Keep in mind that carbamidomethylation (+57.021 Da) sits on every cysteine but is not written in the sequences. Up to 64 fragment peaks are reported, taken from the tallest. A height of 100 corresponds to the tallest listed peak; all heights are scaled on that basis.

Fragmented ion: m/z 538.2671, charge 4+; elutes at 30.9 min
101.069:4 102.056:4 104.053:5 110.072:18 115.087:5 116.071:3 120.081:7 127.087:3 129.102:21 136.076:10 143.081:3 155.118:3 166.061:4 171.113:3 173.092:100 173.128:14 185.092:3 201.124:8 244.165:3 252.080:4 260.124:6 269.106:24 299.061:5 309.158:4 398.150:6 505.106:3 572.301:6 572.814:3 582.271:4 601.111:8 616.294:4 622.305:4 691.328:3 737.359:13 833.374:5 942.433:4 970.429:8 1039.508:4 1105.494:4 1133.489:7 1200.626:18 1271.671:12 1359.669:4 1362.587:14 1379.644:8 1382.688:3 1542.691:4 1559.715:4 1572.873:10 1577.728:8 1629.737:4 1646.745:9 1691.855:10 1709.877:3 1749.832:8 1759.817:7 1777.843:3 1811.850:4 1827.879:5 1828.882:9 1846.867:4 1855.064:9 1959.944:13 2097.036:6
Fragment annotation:
| m/z | ion |
|---|---|
| 173.092 | y2+ +PG |
| 260.124 | y3+ +S |
| 269.106 | b2+ +MH |
| 398.150 | b3+ +E |
| 582.271 | b5+ +AL |
| 833.374 | b7+ +HN |
| 970.429 | b8+ +H |
| 1133.489 | b9+ +Y |
| 1577.728 | b13+ |
| 1777.843 | b15+ +LS |
| 1559.715 | b13-H2O+ |
| 1759.817 | b15-H2O+ |
| 1959.944 | b17-H2O+ |
| 942.433 | a8+ |
| 1105.494 | a9+ |
| 173.128 | int SL-CO |
| 185.092 | int SP |
| 201.124 | int SL |
| 101.069 | imm Q |
| 102.056 | imm E |
| 104.053 | imm M |
| 110.072 | imm H |
| 136.076 | imm Y |
Best hit: MHEALHNHYTQKSLSLSPG, 99%
Modifications: none
Theoretical neutral mass: 2149.0375 Da
Error: +0.8 ppm
Explained intensity: 51%
Protein's organism: Homo sapiens
Residues whose order the peaks leave open: M1-H2, A4-L5, H6-N7, T10-S13, L14-S15, P18-G19

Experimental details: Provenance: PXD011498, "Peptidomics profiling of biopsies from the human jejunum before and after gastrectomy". Species: Homo sapiens. Recorded for this sample: material: jejunum biopsy tissue; extract: peptides, guanidine HCl homogenate, acetonitrile precipitation, HLB solid phase extraction, reduced and alkylated. No protease was added before measurement. Instrument = Q Exactive.